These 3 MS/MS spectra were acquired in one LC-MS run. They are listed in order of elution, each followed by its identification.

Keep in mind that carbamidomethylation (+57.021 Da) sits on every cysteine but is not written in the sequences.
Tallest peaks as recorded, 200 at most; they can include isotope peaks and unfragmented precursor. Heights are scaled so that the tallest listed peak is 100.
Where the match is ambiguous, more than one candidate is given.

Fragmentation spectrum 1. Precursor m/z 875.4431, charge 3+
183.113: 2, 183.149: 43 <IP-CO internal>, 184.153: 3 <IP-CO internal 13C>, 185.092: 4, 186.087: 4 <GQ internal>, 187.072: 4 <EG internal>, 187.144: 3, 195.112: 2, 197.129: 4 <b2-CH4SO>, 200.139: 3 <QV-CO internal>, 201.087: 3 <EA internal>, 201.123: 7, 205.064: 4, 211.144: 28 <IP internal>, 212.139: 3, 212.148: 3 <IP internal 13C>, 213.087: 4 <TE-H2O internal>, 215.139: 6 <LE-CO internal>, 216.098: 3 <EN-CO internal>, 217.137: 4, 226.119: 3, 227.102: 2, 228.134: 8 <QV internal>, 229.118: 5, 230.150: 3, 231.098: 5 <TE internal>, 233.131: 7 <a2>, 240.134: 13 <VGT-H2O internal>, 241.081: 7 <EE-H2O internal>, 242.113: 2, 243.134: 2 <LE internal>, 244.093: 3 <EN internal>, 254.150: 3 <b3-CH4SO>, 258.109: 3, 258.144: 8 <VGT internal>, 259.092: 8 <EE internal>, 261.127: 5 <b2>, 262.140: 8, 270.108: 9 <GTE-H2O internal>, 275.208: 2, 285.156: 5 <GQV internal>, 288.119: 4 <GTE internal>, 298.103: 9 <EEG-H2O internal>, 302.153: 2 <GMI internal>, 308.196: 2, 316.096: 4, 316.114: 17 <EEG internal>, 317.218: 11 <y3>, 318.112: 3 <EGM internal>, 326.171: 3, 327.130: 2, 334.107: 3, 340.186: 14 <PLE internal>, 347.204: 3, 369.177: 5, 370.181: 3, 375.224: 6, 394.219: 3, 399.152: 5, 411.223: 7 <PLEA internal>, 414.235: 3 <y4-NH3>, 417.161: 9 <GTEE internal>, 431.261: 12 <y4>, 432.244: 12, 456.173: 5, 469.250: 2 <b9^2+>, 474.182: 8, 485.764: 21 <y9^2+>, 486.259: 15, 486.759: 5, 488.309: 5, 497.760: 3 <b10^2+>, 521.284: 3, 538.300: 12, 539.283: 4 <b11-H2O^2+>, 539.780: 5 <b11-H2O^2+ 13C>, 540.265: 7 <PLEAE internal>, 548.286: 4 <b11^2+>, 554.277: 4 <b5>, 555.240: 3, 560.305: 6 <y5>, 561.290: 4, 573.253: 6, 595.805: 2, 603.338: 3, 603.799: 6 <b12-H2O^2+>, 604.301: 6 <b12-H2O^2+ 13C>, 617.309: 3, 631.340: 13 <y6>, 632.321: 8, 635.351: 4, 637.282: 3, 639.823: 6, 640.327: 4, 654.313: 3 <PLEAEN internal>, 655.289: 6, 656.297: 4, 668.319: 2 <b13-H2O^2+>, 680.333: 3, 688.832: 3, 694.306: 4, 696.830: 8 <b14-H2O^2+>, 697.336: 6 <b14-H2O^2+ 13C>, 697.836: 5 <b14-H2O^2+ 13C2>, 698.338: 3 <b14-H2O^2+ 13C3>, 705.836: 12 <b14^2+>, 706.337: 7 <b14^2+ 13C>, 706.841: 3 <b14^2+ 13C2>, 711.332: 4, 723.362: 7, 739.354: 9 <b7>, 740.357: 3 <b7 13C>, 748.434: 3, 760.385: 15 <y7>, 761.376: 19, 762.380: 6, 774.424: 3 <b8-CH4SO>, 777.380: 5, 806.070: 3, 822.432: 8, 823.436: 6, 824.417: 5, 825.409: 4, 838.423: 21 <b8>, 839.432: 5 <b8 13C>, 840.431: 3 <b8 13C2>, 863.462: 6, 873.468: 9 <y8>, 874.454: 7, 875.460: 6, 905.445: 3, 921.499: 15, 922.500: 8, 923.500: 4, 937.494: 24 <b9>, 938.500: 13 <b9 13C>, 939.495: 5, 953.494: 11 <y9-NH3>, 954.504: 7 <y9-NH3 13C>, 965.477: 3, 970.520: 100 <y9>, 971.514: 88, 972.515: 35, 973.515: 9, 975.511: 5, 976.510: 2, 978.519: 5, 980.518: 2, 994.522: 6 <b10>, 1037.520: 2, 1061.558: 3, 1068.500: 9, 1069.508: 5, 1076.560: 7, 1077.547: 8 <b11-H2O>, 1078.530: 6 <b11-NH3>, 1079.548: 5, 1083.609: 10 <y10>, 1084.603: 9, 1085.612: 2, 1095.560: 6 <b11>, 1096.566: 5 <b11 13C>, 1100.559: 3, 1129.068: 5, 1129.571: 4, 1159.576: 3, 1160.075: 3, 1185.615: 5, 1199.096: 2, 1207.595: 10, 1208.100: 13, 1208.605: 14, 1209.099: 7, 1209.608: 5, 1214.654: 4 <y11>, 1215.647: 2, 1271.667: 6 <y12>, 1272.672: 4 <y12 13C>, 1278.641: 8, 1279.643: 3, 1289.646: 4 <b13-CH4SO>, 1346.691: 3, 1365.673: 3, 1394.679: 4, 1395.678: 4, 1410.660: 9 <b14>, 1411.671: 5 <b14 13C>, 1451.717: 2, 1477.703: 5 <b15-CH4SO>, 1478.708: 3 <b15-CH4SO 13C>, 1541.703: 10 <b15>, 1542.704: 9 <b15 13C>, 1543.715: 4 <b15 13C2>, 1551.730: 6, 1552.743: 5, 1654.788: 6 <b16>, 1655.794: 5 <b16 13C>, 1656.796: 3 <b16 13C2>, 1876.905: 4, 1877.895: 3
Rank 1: M(+15.99)LGVHGQVVGTEEGMIPLEAENGIK
Assignment confidence: 0.99
Competing matches: none in contention
Calculated monoisotopic mass: 2623.2986 Da
Error: +3.4 ppm
Matched intensity: 53%
Precursor neutral mass: 2623.307 Da

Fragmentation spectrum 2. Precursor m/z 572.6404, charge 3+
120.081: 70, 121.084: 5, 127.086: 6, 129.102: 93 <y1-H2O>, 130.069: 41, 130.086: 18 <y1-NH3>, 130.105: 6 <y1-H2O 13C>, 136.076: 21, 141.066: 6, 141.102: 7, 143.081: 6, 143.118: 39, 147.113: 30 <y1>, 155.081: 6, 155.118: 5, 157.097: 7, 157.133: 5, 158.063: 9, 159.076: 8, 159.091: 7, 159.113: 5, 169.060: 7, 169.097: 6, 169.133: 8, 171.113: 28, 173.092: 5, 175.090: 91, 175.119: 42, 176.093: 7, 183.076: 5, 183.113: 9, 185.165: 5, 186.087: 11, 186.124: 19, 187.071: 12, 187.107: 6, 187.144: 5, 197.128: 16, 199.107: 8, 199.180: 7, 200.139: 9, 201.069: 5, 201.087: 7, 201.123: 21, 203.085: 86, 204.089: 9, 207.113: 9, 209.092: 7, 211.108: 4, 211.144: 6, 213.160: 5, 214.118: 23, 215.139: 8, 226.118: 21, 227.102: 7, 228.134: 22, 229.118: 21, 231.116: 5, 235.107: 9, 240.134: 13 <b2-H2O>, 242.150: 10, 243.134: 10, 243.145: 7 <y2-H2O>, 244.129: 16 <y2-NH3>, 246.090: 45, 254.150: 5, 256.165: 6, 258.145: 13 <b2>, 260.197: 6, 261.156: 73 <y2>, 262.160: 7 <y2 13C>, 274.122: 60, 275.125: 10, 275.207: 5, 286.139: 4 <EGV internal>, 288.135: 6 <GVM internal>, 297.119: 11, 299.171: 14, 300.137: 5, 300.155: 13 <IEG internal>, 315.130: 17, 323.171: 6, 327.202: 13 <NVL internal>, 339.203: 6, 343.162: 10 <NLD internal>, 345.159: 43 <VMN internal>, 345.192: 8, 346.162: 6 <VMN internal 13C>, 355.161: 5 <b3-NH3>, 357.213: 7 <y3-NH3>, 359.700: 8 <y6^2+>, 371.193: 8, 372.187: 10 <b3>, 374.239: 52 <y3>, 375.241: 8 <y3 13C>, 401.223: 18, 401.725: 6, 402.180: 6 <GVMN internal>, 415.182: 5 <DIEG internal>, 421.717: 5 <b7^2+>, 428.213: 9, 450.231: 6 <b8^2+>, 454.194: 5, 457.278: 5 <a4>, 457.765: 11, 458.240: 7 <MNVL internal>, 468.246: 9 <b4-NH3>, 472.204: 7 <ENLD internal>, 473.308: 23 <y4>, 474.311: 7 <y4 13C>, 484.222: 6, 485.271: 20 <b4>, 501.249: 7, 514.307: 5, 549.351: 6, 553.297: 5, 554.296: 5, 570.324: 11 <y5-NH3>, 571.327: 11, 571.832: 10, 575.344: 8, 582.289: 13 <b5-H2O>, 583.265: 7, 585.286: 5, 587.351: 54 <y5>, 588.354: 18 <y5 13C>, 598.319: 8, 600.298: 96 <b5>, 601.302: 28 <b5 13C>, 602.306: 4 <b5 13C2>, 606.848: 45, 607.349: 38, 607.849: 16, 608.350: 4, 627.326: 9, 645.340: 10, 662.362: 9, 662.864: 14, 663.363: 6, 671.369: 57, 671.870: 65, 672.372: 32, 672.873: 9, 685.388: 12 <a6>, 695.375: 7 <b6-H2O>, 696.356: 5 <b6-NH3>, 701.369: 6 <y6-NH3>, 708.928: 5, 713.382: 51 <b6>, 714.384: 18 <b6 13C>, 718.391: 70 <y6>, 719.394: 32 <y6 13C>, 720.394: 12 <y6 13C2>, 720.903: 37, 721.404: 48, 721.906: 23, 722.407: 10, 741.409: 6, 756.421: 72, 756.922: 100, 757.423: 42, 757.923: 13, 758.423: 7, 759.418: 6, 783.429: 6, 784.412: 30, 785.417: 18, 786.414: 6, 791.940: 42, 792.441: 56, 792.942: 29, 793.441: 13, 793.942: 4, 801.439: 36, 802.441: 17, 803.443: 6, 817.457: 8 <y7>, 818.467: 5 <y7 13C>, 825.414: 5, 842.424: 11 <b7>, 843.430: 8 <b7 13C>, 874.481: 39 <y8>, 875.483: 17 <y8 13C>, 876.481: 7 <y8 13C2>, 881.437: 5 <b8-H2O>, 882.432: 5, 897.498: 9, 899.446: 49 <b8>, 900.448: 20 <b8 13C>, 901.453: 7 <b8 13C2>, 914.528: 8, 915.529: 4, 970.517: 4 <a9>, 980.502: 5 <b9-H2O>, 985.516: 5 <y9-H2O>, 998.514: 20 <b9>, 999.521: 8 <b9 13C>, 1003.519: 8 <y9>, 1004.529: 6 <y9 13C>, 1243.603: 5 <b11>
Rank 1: KENLDIEGVMNVLNK
Assignment confidence: 0.99
Competing matches: none in contention
Calculated monoisotopic mass: 1714.8924 Da
Error: +4.1 ppm
Matched intensity: 36%
From protein: Acetate kinase (ackA, C7GEX0)
Protein positions: 255-269
Protein's organism: Roseburia intestinalis
Precursor neutral mass: 1714.899 Da

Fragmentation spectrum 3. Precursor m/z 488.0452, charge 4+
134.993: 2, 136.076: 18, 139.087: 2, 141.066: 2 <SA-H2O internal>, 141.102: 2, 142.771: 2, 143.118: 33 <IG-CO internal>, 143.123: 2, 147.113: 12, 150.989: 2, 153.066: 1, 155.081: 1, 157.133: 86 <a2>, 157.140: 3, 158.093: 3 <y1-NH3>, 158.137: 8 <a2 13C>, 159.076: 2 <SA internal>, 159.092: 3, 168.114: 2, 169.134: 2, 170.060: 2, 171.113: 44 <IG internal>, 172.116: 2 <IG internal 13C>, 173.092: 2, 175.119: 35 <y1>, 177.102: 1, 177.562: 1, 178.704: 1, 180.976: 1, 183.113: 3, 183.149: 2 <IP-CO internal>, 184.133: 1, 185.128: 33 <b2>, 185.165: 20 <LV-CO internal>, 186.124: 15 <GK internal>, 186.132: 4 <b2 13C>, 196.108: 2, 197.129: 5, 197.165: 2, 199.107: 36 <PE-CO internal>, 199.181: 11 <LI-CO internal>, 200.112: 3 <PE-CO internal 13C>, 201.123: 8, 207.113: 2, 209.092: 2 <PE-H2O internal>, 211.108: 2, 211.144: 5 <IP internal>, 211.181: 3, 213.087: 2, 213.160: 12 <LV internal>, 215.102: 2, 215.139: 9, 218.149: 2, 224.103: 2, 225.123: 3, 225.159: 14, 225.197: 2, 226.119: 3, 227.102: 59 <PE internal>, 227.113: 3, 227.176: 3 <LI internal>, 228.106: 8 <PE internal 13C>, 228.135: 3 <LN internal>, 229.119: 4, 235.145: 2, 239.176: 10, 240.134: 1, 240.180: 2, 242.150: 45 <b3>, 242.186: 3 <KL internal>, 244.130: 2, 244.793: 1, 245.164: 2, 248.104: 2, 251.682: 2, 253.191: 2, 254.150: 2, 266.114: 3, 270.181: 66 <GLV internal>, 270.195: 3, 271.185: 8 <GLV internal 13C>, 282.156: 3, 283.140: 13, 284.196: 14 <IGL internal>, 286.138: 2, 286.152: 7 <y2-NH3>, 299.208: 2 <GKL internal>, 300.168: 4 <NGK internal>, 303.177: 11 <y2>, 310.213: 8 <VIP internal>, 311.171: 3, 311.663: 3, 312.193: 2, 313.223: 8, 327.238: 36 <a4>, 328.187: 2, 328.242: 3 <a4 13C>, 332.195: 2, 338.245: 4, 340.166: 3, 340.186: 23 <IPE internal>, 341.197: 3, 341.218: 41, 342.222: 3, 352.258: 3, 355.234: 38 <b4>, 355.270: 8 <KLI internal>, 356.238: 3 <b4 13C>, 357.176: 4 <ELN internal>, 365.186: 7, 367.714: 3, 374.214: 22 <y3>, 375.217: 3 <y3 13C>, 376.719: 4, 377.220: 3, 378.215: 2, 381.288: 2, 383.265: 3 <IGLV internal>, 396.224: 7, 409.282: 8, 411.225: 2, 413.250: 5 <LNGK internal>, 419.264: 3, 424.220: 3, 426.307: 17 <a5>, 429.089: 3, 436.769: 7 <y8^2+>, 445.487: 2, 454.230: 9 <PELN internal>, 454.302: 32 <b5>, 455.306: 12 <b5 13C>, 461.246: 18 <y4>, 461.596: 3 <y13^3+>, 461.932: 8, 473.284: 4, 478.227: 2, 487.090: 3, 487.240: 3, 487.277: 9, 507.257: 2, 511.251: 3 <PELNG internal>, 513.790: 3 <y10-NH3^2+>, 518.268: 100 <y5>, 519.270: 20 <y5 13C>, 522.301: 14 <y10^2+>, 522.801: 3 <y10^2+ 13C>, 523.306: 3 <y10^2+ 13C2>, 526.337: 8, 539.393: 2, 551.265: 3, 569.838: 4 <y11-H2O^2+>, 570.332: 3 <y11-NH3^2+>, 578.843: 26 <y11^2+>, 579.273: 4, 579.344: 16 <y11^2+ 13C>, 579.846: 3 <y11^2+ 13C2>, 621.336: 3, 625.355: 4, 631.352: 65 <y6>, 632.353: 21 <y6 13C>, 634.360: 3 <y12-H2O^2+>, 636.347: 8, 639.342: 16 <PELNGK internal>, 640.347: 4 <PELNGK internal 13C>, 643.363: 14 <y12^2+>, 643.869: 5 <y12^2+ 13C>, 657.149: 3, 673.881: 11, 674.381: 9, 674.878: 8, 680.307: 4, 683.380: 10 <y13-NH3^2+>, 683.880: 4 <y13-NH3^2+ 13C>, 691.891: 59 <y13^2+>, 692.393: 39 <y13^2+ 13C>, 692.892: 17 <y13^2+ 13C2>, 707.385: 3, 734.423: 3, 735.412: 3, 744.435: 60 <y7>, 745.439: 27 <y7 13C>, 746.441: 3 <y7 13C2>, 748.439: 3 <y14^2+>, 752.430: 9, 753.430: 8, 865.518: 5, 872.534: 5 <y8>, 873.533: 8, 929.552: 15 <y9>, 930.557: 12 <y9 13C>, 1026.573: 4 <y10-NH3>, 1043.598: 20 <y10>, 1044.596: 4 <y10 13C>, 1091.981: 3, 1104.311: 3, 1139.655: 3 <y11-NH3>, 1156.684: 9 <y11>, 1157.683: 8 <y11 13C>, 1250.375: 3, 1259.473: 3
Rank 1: AIGLVIPELNGKLIGSAQR
Assignment confidence: 0.99
Competing matches: none in contention
Calculated monoisotopic mass: 1948.1469 Da
Error: +2.4 ppm
Matched intensity: 76%
From protein: Glyceraldehyde-3-phosphate dehydrogenase (gap, C7GDN3)
Protein positions: 218-236
Protein's organism: Roseburia intestinalis
Precursor neutral mass: 1948.152 Da

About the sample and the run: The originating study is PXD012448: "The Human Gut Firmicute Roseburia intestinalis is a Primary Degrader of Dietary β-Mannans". Sample: Roseburia intestinalis L1-82. Sample details: strain: L1-82; genome: PRJNA30005; medium: YCFA with 0.5% glucose; time: mid-exponential phase. The digest was prepared with trypsin. Instrument: Q Exactive, HCD.